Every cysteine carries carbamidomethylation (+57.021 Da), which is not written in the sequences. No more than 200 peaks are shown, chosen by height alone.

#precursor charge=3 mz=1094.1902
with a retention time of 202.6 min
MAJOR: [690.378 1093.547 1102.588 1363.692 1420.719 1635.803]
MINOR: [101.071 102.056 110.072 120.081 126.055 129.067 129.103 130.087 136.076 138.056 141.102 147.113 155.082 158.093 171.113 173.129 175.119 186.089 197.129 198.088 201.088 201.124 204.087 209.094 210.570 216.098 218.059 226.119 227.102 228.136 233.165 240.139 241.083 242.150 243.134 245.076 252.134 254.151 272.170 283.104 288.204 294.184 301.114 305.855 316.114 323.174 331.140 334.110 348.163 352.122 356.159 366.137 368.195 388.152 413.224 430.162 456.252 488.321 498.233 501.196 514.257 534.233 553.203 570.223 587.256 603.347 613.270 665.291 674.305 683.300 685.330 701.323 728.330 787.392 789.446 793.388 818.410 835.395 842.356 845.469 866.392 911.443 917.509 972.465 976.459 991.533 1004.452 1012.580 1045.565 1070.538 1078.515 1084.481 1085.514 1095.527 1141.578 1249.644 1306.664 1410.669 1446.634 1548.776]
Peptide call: NADEASIGCLQQSASLSQGGGFGQQVSDSLLR
Est. probability: 0.99
PTMs: only the fixed ones
Formula: C134H218N42O52S
Theoretical neutral mass: 3279.5426 Da
Share of listed intensity explained: 64%
Observed mass: 3279.549 Da
Order not fixed by the main ion series: N1-A2, S6-L16, S29-L30
Labelled peaks:
175.119,y(1)
288.204,y(2)
488.321,y(4)
603.347,y(5)
690.378,y(6)
789.446,y(7)
917.509,y(8)
1045.565,y(9)
1102.588,y(10)
1249.644,y(11)
1306.664,y(12)
1363.692,y(13)
1420.719,y(14)
1548.776,y(15)
1635.803,y(16)
818.410,y(16)++
186.089,b(2)
301.114,b(3)
430.162,b(4)
501.196,b(5)
283.104,b(3)-H2O
570.223,b(6)-H2O
683.300,b(7)-H2O
158.093,a(2)
171.113,int IG
173.129,int SI-CO
198.088,int QS-H2O
201.088,int EA
201.124,int SI
216.098,int QS
218.059,int GC
228.136,int QV
242.150,int LQ
245.076,int DE
316.114,int ADE
101.071,imm(Q)
102.056,imm(E)
120.081,imm(F)

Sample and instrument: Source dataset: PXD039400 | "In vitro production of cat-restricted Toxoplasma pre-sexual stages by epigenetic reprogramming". The study covers Homo sapiens and Toxoplasma gondii RH. Sample conditions: strain: RH AP2XII-1 mAID / AP2XI-2 mAID; material: infected human foreskin fibroblast cells; genotype: AP2XII-1 and AP2XI-2 conditional double knockdown (auxin-inducible degron); treatment: indole-3-acetic acid (AP2 depletion); time: 48 h; medium: DMEM with 10% fetal bovine serum. Proteolysis: trypsin. MS/MS acquired on Q Exactive HF.